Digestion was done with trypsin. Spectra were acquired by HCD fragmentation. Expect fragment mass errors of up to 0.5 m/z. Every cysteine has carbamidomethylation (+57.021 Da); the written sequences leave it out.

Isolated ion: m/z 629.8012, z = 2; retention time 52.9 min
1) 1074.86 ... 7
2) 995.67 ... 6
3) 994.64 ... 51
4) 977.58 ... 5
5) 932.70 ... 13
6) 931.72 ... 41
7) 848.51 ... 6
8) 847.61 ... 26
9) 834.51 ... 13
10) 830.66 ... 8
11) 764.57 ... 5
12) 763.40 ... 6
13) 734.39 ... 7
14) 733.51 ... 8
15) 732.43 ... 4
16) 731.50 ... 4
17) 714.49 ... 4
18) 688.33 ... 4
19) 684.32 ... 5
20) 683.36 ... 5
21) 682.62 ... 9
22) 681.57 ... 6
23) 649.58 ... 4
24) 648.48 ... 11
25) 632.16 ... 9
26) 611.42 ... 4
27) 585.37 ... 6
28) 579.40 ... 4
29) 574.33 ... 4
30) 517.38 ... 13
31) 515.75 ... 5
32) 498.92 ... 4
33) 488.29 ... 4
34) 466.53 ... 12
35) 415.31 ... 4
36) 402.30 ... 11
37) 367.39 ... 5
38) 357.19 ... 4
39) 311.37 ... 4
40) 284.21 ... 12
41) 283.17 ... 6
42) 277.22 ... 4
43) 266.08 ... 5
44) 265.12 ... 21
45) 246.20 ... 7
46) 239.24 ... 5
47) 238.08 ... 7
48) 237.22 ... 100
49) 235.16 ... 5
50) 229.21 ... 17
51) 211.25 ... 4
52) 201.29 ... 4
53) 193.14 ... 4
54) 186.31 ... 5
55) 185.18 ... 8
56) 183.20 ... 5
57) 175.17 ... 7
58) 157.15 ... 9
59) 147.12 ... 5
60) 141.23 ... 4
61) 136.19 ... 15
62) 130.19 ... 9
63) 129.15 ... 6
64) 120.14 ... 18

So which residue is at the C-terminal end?
Lysine, symbol K.

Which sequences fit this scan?
1. TYFNTDDGVVK | 99%

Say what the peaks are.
{"imm F": 120.14, "y1-H2O": 129.15, "y1-NH3": 130.19, "imm Y": 136.19, "y1": 147.12, "y2-NH3": 229.21, "a2": 237.22, "y2": 246.20, "b2": 265.12, "y7++": 367.39, "y4": 402.30, "y5": 517.38, "y10++": 579.40, "y6": 632.16, "y7": 733.51, "y8": 847.61, "y8 isotope": 848.51, "y9-NH3": 977.58, "y9": 994.64, "y9 isotope": 995.67}

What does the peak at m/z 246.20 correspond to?
m/z 246.20, ion y2, the last 2 residues (VK), charge 1+.

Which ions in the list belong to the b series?
b2.

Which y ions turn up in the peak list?
y1, y2, y4, y5, y6, y7, y8, y9 and y10.

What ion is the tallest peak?
The peak at m/z 237.22 is a2: the first 2 residues (TY), charge 1+, minus CO.